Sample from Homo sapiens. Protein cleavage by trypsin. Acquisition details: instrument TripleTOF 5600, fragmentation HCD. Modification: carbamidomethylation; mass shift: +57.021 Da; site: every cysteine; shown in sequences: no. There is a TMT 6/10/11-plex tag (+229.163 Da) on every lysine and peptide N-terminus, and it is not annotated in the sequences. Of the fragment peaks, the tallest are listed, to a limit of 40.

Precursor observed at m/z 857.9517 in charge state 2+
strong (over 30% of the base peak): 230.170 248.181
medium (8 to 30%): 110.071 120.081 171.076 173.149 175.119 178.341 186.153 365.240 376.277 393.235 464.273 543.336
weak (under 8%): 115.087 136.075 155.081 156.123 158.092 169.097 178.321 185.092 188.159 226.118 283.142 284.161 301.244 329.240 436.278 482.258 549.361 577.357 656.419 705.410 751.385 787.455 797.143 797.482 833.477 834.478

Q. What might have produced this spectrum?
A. YAIQQMMEDK
ID confidence: 99%

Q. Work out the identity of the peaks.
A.
ion	m/z
cleaved tag	230.170
y1	376.277
b1	393.235
b2	464.273
a1	365.240
imm. Y	136.075
b3	577.357
a2	436.278
a3	549.361
b4	705.410
b5	833.477
y4	751.385